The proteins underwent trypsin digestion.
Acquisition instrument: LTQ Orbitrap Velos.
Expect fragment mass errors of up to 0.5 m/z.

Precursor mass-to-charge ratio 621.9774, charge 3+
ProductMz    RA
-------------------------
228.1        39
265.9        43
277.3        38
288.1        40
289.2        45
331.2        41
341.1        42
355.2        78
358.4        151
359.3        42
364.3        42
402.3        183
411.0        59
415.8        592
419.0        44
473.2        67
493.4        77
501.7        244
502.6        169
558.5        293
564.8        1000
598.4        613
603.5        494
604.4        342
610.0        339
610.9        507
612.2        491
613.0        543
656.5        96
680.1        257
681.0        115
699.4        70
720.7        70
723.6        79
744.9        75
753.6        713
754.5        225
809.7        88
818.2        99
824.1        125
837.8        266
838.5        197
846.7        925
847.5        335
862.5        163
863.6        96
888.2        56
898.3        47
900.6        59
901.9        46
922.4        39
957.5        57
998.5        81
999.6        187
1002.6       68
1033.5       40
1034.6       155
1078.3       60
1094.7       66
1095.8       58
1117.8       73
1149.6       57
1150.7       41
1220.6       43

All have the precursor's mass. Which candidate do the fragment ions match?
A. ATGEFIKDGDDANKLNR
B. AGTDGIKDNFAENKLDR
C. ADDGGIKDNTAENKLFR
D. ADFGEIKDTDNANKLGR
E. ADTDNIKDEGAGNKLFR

Final answer: A, ATGEFIKDGDDANKLNR. The counts of b and y ions that match are 19 for A, 5 for B, 4 for C, 2 for D and 4 for E.

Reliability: 99%
Fragment ions:
- 289.2: y2
- 402.3: y3
- 265.9: y4++
- 358.4: y6++
- 1002.6: y9
- 501.7: y9++
- 1117.8: y10
- 680.1: y12++
- 753.6: y13++
- 818.2: y14++
- 846.7: y15++
- 564.8: y15+++
- 598.4: y16+++
- 862.5: b8
- 1034.6: b10
- 1149.6: b11
- 1220.6: b12
- 610.9: b12++
- 341.1: b4-H2O
- 331.2: a4
- 837.8: y15-H2O++ or y15-NH3++
- 863.6: b8 isotope
- 1150.7: b11 isotope